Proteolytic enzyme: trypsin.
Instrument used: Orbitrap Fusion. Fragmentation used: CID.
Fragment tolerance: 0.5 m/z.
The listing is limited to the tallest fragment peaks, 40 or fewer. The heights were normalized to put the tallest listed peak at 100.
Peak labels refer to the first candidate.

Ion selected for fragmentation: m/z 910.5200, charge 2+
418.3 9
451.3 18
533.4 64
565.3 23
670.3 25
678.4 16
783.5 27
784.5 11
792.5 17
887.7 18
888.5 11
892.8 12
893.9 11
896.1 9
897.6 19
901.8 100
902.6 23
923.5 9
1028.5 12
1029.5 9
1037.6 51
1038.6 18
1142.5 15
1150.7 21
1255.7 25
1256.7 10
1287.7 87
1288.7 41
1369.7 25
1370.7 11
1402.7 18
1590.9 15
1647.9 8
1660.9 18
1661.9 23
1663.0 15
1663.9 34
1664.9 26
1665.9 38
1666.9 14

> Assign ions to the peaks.
b1 = 418.3; y1 = 451.3; b2 = 533.4; y2 = 565.3; b3 = 670.3; y3 = 678.4; b4 = 783.5; b4 isotope = 784.5; y4 = 792.5; b5 = 897.6; precursor-H2O++ = 901.8; y5 = 923.5; b6 = 1028.5; b6 isotope = 1029.5; y6 = 1037.6; y6 isotope = 1038.6; b7 = 1142.5; y7 = 1150.7; b8 = 1255.7; b8 isotope = 1256.7; y8 = 1287.7; y8 isotope = 1288.7; b9 = 1369.7; b9 isotope = 1370.7; y9 = 1402.7

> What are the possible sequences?
[+304.2071]-LDHINMNLNK[+304.2071]
Conf.: secure, 99%
Could also be: nothing close

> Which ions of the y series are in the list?
y1, y2, y3, y4, y5, y6, y7, y8 and y9.